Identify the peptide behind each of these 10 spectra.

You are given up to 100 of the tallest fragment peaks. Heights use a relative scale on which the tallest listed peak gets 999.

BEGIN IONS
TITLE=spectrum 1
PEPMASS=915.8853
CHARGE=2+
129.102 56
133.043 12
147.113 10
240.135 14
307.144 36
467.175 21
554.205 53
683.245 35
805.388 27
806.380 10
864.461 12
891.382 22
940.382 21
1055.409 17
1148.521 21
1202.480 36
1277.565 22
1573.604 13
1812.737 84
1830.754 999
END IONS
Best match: KEGGQEFDSAVESC[Carbamidomethyl]C[Carbamidomethyl]K
Est. probability: 0.99
Not ruled out: n/a
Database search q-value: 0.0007; Residues whose order the peaks leave open: K1-E2, G3-E6, S9-V11
Peak annotations: 129.102 is y1-H2O, 133.043 is immonium C(cam), 147.113 is y1, 240.135 is b2-H2O, 307.144 is y2, 467.175 is y3, 554.205 is y4, 683.245 is y5, 891.382 is b8, 940.382 is y8, 1055.409 is y9, 1148.521 is b11, 1202.480 is y10, 1277.565 is b12, 1573.604 is y14, 1830.754 is precursor

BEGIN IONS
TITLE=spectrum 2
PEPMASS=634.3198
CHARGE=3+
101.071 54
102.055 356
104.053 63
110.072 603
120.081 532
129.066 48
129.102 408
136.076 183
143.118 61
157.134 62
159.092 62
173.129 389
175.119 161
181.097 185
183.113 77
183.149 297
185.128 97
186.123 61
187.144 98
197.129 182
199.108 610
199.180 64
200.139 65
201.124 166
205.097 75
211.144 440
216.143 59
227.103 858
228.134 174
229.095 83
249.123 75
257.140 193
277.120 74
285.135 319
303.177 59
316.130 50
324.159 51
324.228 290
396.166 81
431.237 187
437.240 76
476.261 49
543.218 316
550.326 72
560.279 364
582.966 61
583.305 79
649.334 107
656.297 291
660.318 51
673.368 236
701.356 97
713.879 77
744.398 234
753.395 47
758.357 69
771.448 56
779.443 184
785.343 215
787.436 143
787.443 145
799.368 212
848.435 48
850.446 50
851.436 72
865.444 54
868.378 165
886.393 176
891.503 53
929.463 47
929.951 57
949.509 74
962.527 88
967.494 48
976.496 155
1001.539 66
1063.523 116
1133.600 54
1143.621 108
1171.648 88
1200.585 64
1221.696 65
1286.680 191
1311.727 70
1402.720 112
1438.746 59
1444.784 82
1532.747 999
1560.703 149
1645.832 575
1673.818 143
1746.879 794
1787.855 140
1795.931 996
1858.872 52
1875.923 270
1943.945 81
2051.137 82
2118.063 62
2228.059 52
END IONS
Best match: LNLSC[Carbamidomethyl]IHSPMVTELMR
Est. probability: 0.90
Not ruled out: n/a
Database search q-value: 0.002; Residues whose order the peaks leave open: L3-I6, P9-V11, T12-M15
Peak annotations: 102.055 is immonium E, 104.053 is immonium M, 110.072 is immonium H, 175.119 is y1, 200.139 is a2, 228.134 is b2, 649.334 is y5, 976.496 is y8, 1063.523 is y9, 1200.585 is y10, 1673.818 is y14, 1787.855 is y15

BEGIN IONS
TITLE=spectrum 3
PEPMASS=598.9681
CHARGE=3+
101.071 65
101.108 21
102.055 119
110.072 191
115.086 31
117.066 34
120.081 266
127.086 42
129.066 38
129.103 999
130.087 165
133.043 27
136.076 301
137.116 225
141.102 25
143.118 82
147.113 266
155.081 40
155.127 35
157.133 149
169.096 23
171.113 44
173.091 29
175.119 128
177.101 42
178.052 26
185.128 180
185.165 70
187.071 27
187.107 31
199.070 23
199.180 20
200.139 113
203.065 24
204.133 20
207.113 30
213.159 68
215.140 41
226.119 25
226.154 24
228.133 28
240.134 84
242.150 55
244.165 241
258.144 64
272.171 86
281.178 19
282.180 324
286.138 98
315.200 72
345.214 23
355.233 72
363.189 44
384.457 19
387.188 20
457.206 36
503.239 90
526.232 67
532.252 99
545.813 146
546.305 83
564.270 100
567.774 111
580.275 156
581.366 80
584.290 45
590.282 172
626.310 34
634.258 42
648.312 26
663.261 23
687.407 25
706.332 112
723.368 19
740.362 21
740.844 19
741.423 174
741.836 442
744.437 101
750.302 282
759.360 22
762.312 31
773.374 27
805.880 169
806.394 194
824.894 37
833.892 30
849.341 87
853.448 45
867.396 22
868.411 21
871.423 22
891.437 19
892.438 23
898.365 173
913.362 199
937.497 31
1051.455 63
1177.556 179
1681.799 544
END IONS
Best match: KEEKEEYDGPFKPAK
Est. probability: 0.98
Not ruled out: n/a
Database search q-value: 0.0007; Residues whose order the peaks leave open: K4-E6, Y7-D8, P10-K12, P13-A14
Peak annotations: 101.108 is a1, 102.055 is immonium E, 120.081 is immonium F, 129.103 is y1-H2O, 130.087 is y1-NH3, 136.076 is immonium Y, 147.113 is y1, 200.139 is y2-H2O, 240.134 is b2-H2O, 258.144 is b2, 315.200 is y3, 387.188 is b3, 526.232 is b8^2, 567.774 is y10-NH3^2, 626.310 is b5-H2O, 687.407 is y6, 740.844 is b12^2, 744.437 is y7, 773.374 is b6, 824.894 is b14^2, 833.892 is y14^2, 1051.455 is b8

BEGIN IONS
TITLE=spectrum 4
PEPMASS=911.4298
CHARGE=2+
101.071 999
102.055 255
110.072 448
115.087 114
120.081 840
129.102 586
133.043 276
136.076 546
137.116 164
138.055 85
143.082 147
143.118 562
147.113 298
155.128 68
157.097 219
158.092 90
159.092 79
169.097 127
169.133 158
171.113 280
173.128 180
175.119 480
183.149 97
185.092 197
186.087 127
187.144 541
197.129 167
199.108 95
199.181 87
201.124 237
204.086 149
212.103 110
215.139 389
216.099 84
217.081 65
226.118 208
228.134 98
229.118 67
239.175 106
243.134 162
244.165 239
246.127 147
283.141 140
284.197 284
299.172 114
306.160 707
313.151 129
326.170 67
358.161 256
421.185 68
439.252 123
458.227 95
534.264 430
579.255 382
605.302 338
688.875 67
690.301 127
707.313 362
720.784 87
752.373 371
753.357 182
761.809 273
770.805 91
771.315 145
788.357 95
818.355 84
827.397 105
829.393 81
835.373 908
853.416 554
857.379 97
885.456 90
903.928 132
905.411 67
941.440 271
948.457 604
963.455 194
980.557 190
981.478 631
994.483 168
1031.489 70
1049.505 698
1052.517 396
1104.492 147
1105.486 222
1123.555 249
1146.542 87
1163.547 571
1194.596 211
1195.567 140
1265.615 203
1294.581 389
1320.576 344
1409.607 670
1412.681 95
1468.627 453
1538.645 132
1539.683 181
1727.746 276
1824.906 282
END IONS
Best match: GLLEDMNTIQQSADMR
Est. probability: 0.99
Not ruled out: n/a
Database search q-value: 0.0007; Residues whose order the peaks leave open: G1-L2, S12-A13
Peak annotations: 101.071 is immonium Q, 102.055 is immonium E, 143.118 is a2, 158.092 is y1-NH3, 171.113 is b2, 175.119 is y1, 284.197 is b3, 306.160 is y2, 358.161 is int. LED, 421.185 is y3, 579.255 is y5, 707.313 is y6, 835.373 is y7, 857.379 is b8-NH3, 948.457 is y8, 1031.489 is y9-H2O, 1049.505 is y9, 1163.547 is y10, 1294.581 is y11, 1409.607 is y12, 1538.645 is y13

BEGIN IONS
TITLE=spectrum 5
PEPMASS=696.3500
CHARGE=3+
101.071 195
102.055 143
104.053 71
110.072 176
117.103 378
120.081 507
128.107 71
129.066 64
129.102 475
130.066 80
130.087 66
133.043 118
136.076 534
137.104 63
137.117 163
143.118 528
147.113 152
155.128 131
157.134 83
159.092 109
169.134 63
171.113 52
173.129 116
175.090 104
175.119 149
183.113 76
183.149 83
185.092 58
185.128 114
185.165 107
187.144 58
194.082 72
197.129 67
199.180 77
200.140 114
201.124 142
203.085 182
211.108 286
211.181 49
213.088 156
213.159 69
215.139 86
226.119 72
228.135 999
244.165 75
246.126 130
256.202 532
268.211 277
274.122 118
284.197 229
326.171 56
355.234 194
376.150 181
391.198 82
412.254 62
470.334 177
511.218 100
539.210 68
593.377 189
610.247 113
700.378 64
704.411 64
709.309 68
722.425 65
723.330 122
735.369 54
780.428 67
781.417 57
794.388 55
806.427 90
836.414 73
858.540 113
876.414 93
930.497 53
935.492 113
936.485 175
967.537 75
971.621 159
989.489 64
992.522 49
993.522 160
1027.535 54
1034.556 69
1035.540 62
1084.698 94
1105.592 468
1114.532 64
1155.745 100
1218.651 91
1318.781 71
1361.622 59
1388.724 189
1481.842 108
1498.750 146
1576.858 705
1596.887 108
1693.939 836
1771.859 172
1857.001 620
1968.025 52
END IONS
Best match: MAIC[Carbamidomethyl]LSESDLC[Carbamidomethyl]SLHPLLK
Est. probability: 0.90
Not ruled out: n/a
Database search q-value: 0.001; Residues whose order the peaks leave open: M1-A2, S6-L10, C11-H14
Peak annotations: 102.055 is immonium E, 104.053 is immonium M, 110.072 is immonium H, 129.102 is y1-H2O, 130.087 is y1-NH3, 133.043 is immonium C(cam), 147.113 is y1, 175.090 is a2, 187.144 is y3^2, 203.085 is b2, 470.334 is y4, 806.427 is y14^2, 967.537 is y8, 1498.750 is y13, 1771.859 is y15

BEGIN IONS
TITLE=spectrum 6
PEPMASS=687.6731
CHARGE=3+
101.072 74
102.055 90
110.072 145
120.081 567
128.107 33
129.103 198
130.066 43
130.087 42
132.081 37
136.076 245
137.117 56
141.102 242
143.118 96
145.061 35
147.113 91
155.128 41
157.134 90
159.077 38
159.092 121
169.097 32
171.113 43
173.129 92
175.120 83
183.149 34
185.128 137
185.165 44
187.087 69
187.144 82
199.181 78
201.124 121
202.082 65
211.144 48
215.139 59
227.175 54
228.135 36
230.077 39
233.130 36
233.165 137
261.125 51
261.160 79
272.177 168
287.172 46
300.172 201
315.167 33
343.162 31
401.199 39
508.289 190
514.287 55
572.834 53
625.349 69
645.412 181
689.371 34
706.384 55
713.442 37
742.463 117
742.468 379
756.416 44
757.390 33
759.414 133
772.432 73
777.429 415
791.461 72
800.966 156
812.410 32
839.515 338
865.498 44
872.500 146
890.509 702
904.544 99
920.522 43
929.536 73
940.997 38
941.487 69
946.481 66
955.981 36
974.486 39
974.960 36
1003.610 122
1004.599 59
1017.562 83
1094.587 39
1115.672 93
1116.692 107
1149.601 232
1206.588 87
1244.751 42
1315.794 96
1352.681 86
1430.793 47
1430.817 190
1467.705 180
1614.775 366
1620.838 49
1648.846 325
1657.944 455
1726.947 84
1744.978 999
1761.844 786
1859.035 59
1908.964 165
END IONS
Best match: LWFFDEETQSFKLNTR
Est. probability: 0.90
Not ruled out: n/a
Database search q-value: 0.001; Residues whose order the peaks leave open: L1-W2, T8-Q9, S10-T15
Peak annotations: 101.072 is immonium Q, 102.055 is immonium E, 120.081 is immonium F, 159.092 is immonium W, 175.120 is y1, 272.177 is a2, 300.172 is b2, 865.498 is y7, 1094.587 is y9, 1352.681 is y11, 1467.705 is y12, 1614.775 is y13, 1761.844 is y14

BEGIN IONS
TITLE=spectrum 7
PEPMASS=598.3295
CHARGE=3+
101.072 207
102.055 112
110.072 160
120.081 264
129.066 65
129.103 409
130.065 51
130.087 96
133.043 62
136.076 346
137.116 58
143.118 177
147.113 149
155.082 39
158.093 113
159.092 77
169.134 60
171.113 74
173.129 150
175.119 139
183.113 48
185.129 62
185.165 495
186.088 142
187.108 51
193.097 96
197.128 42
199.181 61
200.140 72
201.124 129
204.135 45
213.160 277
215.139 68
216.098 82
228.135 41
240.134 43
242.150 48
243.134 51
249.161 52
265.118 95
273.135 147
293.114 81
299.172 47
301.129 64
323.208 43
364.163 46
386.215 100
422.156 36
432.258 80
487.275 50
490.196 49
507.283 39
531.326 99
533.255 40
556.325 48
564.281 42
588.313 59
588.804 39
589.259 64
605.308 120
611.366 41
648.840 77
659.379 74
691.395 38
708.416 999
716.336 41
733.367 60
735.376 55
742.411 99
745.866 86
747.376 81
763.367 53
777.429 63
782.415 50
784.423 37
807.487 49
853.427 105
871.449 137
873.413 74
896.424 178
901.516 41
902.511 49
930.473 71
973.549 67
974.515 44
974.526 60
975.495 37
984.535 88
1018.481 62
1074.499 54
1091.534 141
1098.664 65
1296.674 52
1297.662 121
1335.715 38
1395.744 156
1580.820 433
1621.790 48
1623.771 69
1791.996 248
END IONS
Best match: VLGQVSC[Carbamidomethyl]ELVPPKPNR
Est. probability: 0.99
Not ruled out: n/a
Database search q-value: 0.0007; Residues whose order the peaks leave open: V1-L2, G3-Q4, S6-E8, P12-K13, P14-N15
Peak annotations: 101.072 is immonium Q, 102.055 is immonium E, 133.043 is immonium C(cam), 158.093 is y1-NH3, 175.119 is y1, 185.165 is a2, 213.160 is b2, 299.172 is int. LGQ, 323.208 is int. PPK, 386.215 is y3, 490.196 is int. SC[Carbamidomethyl]EL, 611.366 is y5, 648.840 is y11^2, 691.395 is y6-NH3, 708.416 is y6, 807.487 is y7, 873.413 is b8, 1296.674 is y11, 1395.744 is y12, 1580.820 is y14

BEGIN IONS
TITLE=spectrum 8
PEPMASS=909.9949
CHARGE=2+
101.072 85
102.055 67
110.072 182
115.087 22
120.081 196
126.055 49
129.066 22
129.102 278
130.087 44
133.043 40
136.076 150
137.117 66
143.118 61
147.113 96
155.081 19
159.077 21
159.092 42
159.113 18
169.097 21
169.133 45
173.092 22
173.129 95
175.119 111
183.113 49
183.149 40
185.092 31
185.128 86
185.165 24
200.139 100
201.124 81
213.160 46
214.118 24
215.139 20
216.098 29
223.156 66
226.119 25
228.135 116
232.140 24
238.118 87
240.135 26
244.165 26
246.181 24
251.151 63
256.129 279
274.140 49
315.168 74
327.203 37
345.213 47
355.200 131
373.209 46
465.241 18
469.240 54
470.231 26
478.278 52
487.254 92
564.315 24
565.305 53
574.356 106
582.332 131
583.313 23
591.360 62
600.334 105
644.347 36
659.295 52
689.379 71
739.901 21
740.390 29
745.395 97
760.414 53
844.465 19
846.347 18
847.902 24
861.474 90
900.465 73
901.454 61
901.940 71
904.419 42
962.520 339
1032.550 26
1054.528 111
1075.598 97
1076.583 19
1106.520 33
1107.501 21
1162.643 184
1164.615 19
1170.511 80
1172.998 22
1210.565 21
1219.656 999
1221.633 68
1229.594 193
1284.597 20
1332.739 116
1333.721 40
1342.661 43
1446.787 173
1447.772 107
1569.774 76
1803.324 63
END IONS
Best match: ATTVNIGSITTADGSALVK
Est. probability: 0.99
Not ruled out: n/a
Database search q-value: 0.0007; Residues whose order the peaks leave open: A1-T2, G14-L17
Peak annotations: 129.102 is y1-H2O, 130.087 is y1-NH3, 147.113 is y1, 155.081 is b2-H2O, 159.077 is int. SA, 173.092 is b2, 173.129 is int. TV-CO, 183.113 is int. TV-H2O, 185.128 is int. AL, 185.165 is int. LV-CO, 200.139 is int. NI-CO, 201.124 is int. TV, 213.160 is int. LV, 214.118 is int. VN, 215.139 is int. IT, 216.098 is int. GSA, 228.135 is int. NI, 246.181 is y2, 256.129 is b3-H2O, 274.140 is b3, 315.168 is int. TVN, 327.203 is int. VNI, 345.213 is a4, 355.200 is b4-H2O, 373.209 is b4, 469.240 is b5-H2O, 470.231 is b5-NH3, 487.254 is b5, 574.356 is y6, 582.332 is b6-H2O, 583.313 is b6-NH3, 600.334 is b6, 689.379 is y7, 760.414 is y8, 861.474 is y9, 962.520 is y10, 1075.598 is y11, 1162.643 is y12, 1219.656 is y13, 1332.739 is y14, 1446.787 is y15

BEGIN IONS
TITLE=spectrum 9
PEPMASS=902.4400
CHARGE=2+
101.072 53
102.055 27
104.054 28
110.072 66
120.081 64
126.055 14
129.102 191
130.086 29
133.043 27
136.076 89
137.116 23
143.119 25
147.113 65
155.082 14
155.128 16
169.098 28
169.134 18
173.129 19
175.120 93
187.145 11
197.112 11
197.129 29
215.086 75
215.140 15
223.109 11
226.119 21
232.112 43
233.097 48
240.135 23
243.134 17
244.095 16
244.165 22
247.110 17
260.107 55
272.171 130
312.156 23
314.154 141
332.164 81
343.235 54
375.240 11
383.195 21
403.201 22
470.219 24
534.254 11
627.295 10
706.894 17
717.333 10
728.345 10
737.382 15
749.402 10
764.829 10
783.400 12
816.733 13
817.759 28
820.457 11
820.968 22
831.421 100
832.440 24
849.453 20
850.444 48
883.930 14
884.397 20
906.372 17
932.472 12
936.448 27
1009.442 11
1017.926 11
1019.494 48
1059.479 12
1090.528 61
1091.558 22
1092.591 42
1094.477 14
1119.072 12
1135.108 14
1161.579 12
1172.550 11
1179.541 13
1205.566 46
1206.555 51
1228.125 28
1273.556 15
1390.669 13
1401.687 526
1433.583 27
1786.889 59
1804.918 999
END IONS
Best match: MTVAPVDASTPLSNDASK
Est. probability: 0.99
Not ruled out: n/a
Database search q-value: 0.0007; Residues whose order the peaks leave open: M1-T2, P5-V6, P11-S13, N14-S17
Peak annotations: 104.054 is immonium M, 129.102 is y1-H2O, 130.086 is y1-NH3, 147.113 is y1, 215.086 is b2-H2O, 233.097 is b2, 312.156 is int. PVD, 314.154 is b3-H2O, 332.164 is b3, 383.195 is int. APVD, 403.201 is b4, 534.254 is y5, 717.333 is y7-NH3, 728.345 is y15-NH3^2, 831.421 is y8, 932.472 is y9, 1019.494 is y10, 1090.528 is y11, 1205.566 is y12, 1401.687 is y14

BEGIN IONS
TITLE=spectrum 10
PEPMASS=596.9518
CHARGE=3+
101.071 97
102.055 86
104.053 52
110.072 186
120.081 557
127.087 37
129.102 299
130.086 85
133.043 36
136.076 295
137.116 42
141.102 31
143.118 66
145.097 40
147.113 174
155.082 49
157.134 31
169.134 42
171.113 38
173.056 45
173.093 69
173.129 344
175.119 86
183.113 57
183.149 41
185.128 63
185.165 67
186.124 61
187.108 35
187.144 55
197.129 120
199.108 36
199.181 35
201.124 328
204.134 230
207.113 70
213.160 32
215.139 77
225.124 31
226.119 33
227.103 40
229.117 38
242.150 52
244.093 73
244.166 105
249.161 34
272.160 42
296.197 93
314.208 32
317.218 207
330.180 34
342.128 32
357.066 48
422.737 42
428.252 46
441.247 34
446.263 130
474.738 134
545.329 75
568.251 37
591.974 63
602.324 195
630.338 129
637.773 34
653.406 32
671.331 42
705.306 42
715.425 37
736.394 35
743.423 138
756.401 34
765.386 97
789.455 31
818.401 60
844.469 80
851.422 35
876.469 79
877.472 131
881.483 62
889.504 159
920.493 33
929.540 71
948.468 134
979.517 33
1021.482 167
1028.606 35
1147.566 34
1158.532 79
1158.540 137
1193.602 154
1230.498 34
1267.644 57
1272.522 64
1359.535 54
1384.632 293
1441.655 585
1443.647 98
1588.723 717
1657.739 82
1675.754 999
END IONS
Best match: ISFGPEHGC[Carbamidomethyl]C[Carbamidomethyl]VVELGK
Est. probability: 0.99
Not ruled out: n/a
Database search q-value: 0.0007; Residues whose order the peaks leave open: P5-E6, G8-V11
Peak annotations: 102.055 is immonium E, 110.072 is immonium H, 120.081 is immonium F, 127.087 is int. GP-CO, 129.102 is y1-H2O, 130.086 is y1-NH3, 133.043 is immonium C(cam), 143.118 is int. LG-CO, 147.113 is y1, 155.082 is int. GP, 171.113 is int. LG, 173.129 is a2, 183.113 is b2-H2O, 186.124 is y2-H2O, 187.108 is y2-NH3, 199.108 is int. PE-CO, 201.124 is b2, 204.134 is y2, 227.103 is int. PE, 229.117 is int. VE, 317.218 is y3, 330.180 is b3-H2O, 428.252 is y4-H2O, 446.263 is y4, 545.329 is y5, 1021.482 is y9, 1158.540 is y10, 1384.632 is y12, 1441.655 is y13, 1588.723 is y14, 1657.739 is y15-H2O, 1675.754 is y15

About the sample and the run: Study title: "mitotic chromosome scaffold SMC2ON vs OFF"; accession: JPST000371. The sample was taken from Gallus gallus. Mitotic chromosome scaffolds isolated from SILAC-labelled cells with SMC2 on or off, mixed, digested and analysed by LC-MS/MS with HCD on an LTQ Orbitrap Velos. Peptides were produced with trypsin as the protease. The mass spectrometer was LTQ Orbitrap Velos.